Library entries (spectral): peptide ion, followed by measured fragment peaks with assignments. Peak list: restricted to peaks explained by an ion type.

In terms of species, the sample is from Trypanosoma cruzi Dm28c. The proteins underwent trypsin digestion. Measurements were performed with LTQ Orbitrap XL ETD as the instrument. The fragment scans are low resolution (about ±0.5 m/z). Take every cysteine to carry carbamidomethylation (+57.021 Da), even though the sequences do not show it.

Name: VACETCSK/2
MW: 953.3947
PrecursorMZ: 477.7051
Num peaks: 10
171.14 13 b2
331.19 17 b3
392.72 100 y6++
428.29 29 y7++
442.13 46 b4-H2O
495.21 22 y4
624.23 32 y5
784.27 68 y6
785.26 23 y6 iso1
855.26 18 y7
Reliability: 95%

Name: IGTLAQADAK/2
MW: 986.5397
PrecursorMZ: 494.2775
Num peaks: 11
218.09 23 y2
367.21 17 b4-H2O
400.31 100 y8-H2O++
404.26 20 y4
532.31 26 y5
603.39 80 y6
604.45 13 y6 iso1
716.48 22 y7
752.46 17 b8-H2O
817.47 11 y8
874.58 12 y9
Reliability: 99%